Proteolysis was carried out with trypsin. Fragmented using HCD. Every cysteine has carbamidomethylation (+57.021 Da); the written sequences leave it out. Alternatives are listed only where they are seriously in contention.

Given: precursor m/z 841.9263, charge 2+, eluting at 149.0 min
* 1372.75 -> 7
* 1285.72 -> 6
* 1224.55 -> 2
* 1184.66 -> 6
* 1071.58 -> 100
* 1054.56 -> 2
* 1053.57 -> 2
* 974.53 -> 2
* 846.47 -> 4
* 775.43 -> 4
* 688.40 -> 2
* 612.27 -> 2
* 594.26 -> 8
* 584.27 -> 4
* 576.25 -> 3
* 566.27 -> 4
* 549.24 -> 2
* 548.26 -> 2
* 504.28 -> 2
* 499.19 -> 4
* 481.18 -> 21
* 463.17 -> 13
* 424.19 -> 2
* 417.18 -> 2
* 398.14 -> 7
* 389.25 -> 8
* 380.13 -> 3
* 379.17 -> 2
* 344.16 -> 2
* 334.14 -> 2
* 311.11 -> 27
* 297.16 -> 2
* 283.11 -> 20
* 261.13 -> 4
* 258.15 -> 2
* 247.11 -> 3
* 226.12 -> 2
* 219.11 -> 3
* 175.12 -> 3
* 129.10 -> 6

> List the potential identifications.
1. M(+15.99)YSTIPQASALDLTR (confidence 99%)

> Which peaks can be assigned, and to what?
- 175.12: y1+
- 226.12: int PQ
- 247.11: b2-CH4SO+
- 283.11: a2+
- 297.16: int PQA
- 311.11: b2+
- 334.14: b3-CH4SO+
- 380.13: b3-H2O+
- 389.25: y3+
- 398.14: b3+
- 481.18: b4-H2O+
- 499.19: b4+
- 504.28: y4+
- 584.27: a5+
- 594.26: b5-H2O+
- 612.27: b5+
- 688.40: y6+
- 775.43: y7+
- 846.47: y8+
- 974.53: y9+
- 1053.57: y10-H2O+
- 1054.56: y10-NH3+
- 1071.58: y10+
- 1184.66: y11+
- 1285.72: y12+
- 1372.75: y13+

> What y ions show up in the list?
y1, y3, y4, y6, y7, y8, y9, y10, y11, y12 and y13.